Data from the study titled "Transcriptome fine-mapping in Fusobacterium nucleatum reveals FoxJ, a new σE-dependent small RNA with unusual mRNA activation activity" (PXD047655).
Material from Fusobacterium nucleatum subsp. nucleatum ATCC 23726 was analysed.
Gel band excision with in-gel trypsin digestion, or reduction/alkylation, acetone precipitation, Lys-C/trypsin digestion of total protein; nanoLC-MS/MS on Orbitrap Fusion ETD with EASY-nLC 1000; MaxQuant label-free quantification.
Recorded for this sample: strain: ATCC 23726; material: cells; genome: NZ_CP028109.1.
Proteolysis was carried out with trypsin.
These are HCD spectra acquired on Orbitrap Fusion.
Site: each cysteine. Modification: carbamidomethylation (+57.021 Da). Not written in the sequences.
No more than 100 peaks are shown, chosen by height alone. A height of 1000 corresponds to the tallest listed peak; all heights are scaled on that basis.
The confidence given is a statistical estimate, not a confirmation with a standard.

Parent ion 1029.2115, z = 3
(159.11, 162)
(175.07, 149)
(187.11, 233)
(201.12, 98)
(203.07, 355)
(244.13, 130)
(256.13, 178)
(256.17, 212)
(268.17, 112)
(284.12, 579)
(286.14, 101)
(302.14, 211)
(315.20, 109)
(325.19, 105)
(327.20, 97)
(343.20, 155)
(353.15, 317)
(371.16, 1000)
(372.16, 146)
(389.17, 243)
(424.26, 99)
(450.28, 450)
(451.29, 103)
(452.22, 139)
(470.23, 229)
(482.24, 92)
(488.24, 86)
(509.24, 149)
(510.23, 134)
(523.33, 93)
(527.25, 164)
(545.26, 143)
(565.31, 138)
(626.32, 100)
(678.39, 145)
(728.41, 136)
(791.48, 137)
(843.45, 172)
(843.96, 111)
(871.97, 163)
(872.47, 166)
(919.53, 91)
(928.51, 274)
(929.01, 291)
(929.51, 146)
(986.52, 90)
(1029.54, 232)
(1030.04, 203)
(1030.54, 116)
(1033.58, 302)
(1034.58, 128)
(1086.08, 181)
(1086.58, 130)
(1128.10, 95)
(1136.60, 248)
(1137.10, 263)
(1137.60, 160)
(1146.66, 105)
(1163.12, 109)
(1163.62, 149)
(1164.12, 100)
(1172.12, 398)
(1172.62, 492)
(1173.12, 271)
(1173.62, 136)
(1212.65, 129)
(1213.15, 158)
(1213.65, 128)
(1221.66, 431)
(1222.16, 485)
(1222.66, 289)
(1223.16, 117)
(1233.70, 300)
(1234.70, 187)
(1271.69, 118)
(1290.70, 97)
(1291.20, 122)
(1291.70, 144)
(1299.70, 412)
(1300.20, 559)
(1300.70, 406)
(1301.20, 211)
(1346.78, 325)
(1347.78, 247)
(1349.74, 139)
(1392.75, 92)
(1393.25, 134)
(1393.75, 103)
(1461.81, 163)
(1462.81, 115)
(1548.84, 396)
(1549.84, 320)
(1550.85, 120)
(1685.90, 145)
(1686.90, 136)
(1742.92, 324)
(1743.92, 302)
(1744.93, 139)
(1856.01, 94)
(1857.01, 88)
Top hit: DSVSVGVVATLSDIGHSDLSINQLLDRFK
Confidence: firm, 99%
Monoisotopic mass: 3084.6091 Da; Mass error: +1.1 ppm; Intensity explained: 87%; Bonds covered: 23 of 28; From protein: FAD dependent oxidoreductase (fixC, D5REM2); Protein positions: 232-260; Organism: Fusobacterium nucleatum; Precursor neutral mass: 3084.613 Da; Residues whose order the peaks leave open: D1-S2, L11-D13, R27-K29
Labelled peaks: {"371.16": "b4-H2O", "284.12": "b3-H2O", "1300.20": "y24²⁺ iso1", "1172.62": "y21²⁺ iso1", "1222.16": "y22²⁺ iso1", "450.28": "y3", "1221.66": "y22²⁺", "1299.70": "y24²⁺", "1300.70": "y24²⁺ iso2", "1172.12": "y21²⁺", "1548.84": "y13", "203.07": "b2", "1346.78": "y11", "1742.92": "y15", "1549.84": "y13 iso1", "1743.92": "y15 iso1", "1033.58": "y8", "1233.70": "y10", "929.01": "y16²⁺ iso1", "1222.66": "y22²⁺ iso2", "928.51": "y16²⁺", "1173.12": "y21²⁺ iso2", "1137.10": "y20²⁺ iso1", "1136.60": "y20²⁺", "1347.78": "y11 iso1", "389.17": "b4", "187.11": "int SV", "470.23": "b5-H2O", "256.17": "int VGV", "1301.20": "y24²⁺ iso3", "302.14": "b3", "1234.70": "y10 iso1", "1086.08": "y19²⁺", "843.45": "y14²⁺", "872.47": "y15²⁺ iso1", "527.25": "b6-H2O", "871.97": "y15²⁺", "1461.81": "y12", "159.11": "int SV-CO", "1137.60": "y20²⁺ iso2", "1213.15": "y22-H2O²⁺ iso1", "343.20": "int VSVG", "175.07": "a2", "1163.62": "y21-H2O²⁺ iso1", "372.16": "b4-H2O iso1", "929.51": "y16²⁺ iso2", "1685.90": "y14", "678.39": "y5", "1291.70": "y24-H2O²⁺ iso2", "545.26": "b6", "1744.93": "y15 iso2", "565.31": "y4", "791.48": "y6", "1686.90": "y14 iso1", "1173.62": "y21²⁺ iso3", "1393.25": "y26²⁺ iso1", "244.13": "int SVG", "1086.58": "y19²⁺ iso1", "1212.65": "y22-H2O²⁺", "1213.65": "y22-H2O²⁺ iso2", "1034.58": "y8 iso1", "1291.20": "y24-H2O²⁺ iso1", "1550.85": "y13 iso2", "1223.16": "y22²⁺ iso3", "1462.81": "y12 iso1", "843.96": "y14²⁺ iso1", "1163.12": "y21-H2O²⁺", "1146.66": "y9", "451.29": "y3 iso1", "1393.75": "y26²⁺ iso2", "286.14": "int DIG", "626.32": "b7-H2O", "1164.12": "y21-H2O²⁺ iso2", "201.12": "int LS", "327.20": "int GVVA", "1290.70": "y24-H2O²⁺", "1128.10": "y20-NH3²⁺", "1856.01": "y16", "1392.75": "y26²⁺", "919.53": "y7", "1857.01": "y16 iso1", "488.24": "b5"}